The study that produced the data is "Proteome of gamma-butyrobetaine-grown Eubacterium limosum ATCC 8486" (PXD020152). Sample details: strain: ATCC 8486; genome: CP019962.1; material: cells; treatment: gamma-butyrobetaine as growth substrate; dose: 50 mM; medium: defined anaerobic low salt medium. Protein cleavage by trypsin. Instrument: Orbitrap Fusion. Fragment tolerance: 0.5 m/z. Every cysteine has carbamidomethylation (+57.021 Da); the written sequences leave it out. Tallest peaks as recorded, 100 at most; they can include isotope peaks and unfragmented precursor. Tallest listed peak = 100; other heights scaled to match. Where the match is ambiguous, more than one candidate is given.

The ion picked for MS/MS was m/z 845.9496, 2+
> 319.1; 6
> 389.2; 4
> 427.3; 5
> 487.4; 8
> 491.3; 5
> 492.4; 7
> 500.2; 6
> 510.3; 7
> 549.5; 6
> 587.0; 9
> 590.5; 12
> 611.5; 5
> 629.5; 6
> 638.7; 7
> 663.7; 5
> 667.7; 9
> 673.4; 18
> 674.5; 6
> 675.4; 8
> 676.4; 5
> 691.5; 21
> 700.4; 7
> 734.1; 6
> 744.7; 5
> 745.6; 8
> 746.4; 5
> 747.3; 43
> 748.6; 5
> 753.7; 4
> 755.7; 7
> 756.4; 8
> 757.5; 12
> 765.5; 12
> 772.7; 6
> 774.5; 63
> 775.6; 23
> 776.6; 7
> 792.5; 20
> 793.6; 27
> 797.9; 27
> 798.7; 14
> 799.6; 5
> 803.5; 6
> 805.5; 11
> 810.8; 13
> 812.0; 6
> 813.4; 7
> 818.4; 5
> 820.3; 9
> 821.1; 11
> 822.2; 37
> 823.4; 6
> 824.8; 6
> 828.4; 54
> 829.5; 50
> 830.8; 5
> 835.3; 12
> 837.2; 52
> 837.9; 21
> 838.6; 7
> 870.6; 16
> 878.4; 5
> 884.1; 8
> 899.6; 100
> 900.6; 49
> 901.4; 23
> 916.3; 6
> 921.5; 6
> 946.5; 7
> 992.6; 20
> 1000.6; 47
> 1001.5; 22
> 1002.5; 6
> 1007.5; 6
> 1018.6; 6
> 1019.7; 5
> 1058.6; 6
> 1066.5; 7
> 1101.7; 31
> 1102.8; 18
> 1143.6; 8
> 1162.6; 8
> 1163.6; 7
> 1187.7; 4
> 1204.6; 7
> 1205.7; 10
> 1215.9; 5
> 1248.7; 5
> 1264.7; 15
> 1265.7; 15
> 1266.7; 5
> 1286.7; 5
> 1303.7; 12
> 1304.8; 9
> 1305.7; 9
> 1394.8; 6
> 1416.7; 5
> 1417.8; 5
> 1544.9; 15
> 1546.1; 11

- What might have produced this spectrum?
  VVVEYTTPEGEVLQK
Estimated probability: 99%

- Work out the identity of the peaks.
  427.3 b4, 487.4 y4, 590.5 b5, 673.4 b6-H2O or y6, 691.5 b6, 747.3 y13++, 774.5 b7-H2O, 775.6 b7-H2O M+1, 792.5 b7, 837.2 parent-H2O++, 899.6 y8, 900.6 y8 M+1, 1000.6 y9, 1001.5 y9 M+1, 1018.6 b9, 1101.7 y10, 1102.8 y10 M+1, 1204.6 b11, 1264.7 y11, 1265.7 y11 M+1, 1303.7 b12, 1304.8 b12 M+1, 1416.7 b13, 1417.8 b13 M+1, 1544.9 b14, 1546.1 b14 M+1

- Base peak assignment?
  Ion y8 is the peak at m/z 899.6: the last 8 residues (PEGEVLQK), charge 1+.

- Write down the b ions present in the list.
  b4, b5, b6, b7, b9, b11, b12, b13 and b14.

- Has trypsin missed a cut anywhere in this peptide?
  No, none.